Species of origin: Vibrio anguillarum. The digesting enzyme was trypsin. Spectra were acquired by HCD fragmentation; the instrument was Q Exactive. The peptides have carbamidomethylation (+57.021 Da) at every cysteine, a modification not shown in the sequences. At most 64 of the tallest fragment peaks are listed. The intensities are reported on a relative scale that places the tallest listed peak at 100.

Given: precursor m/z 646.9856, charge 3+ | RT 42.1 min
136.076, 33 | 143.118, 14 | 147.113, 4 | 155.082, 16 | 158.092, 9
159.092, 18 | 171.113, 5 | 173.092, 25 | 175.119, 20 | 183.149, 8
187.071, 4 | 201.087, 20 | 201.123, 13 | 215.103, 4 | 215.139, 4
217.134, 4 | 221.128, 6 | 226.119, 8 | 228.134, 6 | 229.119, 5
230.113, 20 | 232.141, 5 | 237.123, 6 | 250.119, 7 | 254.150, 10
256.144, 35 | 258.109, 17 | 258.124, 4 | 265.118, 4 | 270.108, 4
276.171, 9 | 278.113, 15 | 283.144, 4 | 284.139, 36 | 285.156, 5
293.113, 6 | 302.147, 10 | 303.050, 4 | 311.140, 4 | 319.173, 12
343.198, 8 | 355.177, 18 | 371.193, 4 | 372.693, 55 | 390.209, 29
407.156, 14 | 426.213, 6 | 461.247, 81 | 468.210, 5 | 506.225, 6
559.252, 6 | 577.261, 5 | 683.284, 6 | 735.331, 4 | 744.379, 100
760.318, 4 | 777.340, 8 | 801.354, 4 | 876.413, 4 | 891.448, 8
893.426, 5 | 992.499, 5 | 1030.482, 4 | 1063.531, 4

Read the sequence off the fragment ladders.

The neutral mass is 1937.935 Da for the 3+ precursor at m/z 646.9856.

Starting from water plus a proton (19.018), the y series reads from the C-terminus:
y1 175.119: +156.101 = R
y2 232.141: +57.022 = G
y3 319.173: +87.032 = S
y4 390.209: +71.036 = A
y5 461.247: +71.038 = A
y7 744.379: +283.132 = a gap that fits P + W (order open)
y8 891.448: +147.069 = F
y9 992.499: +101.051 = T
y10 1063.531: +71.032 = A
MH+ - last y ion: 875.41 = an unassigned stretch

b ladder, read from the N-terminal end, beginning with a proton (1.007):
b2 201.087: +200.080 = a gap that fits A + E (order open)
b3 258.109: +57.022 = G
b4 371.193: +113.084 = L/I
b? 777.340: +406.147 = an unassigned stretch
b? 876.413: +99.073 = V

Together the steps give (200.080 Da)GL(406.147 Da)VATF(283.132 Da)AASGR, with each open stretch written as its mass. Read L as L or I.

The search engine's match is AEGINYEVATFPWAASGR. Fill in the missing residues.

AE weighs 200.080, for the gap of 200.080.
NYE weighs 406.149, for the gap of 406.147.
PW weighs 283.132, for the gap of 283.132.
Peptide mass: 1937.927 Da (calculated).

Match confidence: confident, 99%
Assigned peaks:
- Imm-Y, 136.076
- internal GI-CO, 143.118
- y1-NH3, 158.092
- Imm-W, 159.092
- internal GI, 171.113
- a2, 173.092
- y1, 175.119
- internal EG, 187.071
- b2, 201.087
- internal EV-CO, 201.123
- internal IN, 228.134
- internal EV, 229.119
- a3, 230.113
- y2, 232.141
- internal NY-CO, 250.119
- internal PW-CO, 256.144
- b3, 258.109
- internal WA, 258.124
- internal YE-CO, 265.118
- internal NY, 278.113
- internal PW, 284.139
- internal GIN, 285.156
- internal YE, 293.113
- y3-NH3, 302.147
- y3, 319.173
- a4, 343.198
- internal PWA, 355.177
- b4, 371.193
- y7²⁺, 372.693
- y4, 390.209
- internal NYE, 407.156
- internal PWAA, 426.213
- y5, 461.247
- b5-NH3, 468.210
- internal NYEV, 506.225
- y7, 744.379
- b7-NH3, 760.318
- b7, 777.340
- b8, 876.413
- y8, 891.448
- y9, 992.499
- b10-H2O, 1030.482
- y10, 1063.531